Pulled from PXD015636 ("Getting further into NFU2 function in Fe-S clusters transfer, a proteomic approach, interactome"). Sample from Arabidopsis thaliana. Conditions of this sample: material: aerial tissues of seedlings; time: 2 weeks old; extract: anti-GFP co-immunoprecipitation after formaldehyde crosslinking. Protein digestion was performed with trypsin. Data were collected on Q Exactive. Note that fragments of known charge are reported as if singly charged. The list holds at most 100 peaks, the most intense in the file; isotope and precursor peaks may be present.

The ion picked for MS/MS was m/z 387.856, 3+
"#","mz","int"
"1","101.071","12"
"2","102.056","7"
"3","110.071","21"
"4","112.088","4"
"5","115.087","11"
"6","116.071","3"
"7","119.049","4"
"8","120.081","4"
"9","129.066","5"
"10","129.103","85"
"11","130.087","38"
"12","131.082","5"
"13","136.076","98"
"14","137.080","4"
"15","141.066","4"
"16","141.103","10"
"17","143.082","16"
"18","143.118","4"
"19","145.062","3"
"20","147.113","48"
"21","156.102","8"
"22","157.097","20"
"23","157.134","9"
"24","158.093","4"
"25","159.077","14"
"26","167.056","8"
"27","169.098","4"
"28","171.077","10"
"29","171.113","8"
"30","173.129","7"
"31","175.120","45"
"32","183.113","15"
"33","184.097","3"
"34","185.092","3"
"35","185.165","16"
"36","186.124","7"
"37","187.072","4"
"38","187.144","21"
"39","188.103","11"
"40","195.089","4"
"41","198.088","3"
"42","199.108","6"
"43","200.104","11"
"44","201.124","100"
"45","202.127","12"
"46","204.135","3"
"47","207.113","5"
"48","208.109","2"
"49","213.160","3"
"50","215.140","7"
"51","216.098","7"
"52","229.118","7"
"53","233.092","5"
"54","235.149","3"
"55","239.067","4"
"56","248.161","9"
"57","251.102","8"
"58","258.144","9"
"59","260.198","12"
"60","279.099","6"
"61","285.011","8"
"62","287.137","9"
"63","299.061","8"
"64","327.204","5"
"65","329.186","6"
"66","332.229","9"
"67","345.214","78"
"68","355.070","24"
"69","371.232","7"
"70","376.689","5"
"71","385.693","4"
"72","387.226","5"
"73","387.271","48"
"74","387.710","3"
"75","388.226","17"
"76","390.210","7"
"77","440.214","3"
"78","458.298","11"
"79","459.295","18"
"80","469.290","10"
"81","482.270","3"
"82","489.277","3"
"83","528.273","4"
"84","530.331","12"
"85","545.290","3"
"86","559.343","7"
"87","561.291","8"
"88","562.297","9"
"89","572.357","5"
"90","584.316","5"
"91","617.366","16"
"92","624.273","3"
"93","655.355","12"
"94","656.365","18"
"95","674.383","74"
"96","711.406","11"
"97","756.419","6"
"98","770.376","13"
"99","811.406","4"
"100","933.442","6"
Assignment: DLYDADHGKK (99%)
Mods: none
Share of listed intensity explained: 36%
Measured neutral mass: 1160.546 Da
Ions assigned: 110.07 is imm(H); 129.10 is y1-H2O; 130.09 is y1-NH3; 136.08 is imm(Y); 137.08 is imm(Y) 13C; 147.11 is y1; 201.12 is a2; 202.13 is a2 13C; 229.12 is b2; 235.15 is y4++; 332.23 is y3; 376.69 is y7-H2O++; 385.69 is y7++; 469.29 is y4; 584.32 is y5; 655.36 is y6; 770.38 is y7; 933.44 is y8